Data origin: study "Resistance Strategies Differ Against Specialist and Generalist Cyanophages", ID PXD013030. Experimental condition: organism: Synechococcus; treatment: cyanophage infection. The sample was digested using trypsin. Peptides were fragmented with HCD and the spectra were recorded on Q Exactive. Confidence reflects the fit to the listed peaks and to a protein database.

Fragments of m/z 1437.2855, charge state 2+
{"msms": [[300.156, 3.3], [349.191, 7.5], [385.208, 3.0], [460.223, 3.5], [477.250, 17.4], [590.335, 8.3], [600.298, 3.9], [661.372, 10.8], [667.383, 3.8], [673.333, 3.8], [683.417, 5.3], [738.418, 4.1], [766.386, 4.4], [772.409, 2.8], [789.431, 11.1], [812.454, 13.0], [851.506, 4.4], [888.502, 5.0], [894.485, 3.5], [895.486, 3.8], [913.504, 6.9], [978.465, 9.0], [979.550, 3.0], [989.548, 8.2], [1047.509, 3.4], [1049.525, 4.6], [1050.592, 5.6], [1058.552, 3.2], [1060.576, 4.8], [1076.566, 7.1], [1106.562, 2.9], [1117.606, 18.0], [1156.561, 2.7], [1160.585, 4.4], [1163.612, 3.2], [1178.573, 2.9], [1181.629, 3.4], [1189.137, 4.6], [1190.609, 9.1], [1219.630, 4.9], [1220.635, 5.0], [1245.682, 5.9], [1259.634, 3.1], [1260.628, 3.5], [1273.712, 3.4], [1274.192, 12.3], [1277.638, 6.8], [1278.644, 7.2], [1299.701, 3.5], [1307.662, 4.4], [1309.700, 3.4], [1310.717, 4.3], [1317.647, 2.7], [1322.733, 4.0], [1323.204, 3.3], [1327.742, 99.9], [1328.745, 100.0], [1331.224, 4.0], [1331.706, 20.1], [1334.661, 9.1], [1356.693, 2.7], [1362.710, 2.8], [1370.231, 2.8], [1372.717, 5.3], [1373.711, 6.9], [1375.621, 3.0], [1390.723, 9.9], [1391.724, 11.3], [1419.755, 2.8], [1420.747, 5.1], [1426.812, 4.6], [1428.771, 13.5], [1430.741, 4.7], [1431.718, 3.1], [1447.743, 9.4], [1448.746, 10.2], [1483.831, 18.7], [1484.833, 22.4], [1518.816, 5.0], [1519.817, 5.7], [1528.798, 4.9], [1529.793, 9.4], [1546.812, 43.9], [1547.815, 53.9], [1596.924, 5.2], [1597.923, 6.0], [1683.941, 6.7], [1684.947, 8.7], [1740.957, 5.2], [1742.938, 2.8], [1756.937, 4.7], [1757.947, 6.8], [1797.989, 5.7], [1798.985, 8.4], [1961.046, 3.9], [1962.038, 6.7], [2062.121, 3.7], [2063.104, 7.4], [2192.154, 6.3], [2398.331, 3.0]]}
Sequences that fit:
1. VLNGLK(cm)ETYNSLGVPIGATVQAIQAMK 75%
Neutral mass: 2872.556 Da
Fragment annotation: 349.191 (y3); 460.223 (y4-17); 477.250 (y4); 590.335 (y5); 661.372 (y6); 683.417 (b6); 772.409 (y7-17); 789.431 (y7); 812.454 (b7); 888.502 (y8); 895.486 (b8-18); 913.504 (b8); 989.548 (y9); 1058.552 (b9-18); 1060.576 (y10); 1076.566 (b9); 1117.606 (y11); 1189.137 (y22^2); 1190.609 (b10); 1245.682 (y23^2); 1259.634 (b11-18); 1260.628 (b11-17); 1274.192 (y24^2); 1277.638 (b11); 1278.644 (b11 isotope); 1310.717 (y13-17); 1327.742 (y13); 1328.745 (y13 isotope); 1372.717 (b12-18); 1373.711 (b12-17); 1390.723 (b12); 1391.724 (b12 isotope); 1419.755 (a13); 1426.812 (y14); 1428.771 (p-17^2); 1447.743 (b13); 1448.746 (b13 isotope); 1483.831 (y15); 1484.833 (y15 isotope); 1518.816 (a14); 1519.817 (a14 isotope); 1528.798 (b14-18); 1529.793 (b14-17); 1546.812 (b14); 1547.815 (b14 isotope); 1596.924 (y16); 1597.923 (y16 isotope); 1683.941 (y17); 1684.947 (y17 isotope); 1756.937 (b16); 1757.947 (b16 isotope); 1797.989 (y18); 1798.985 (y18 isotope); 1961.046 (y19); 1962.038 (y19 isotope); 2062.121 (y20)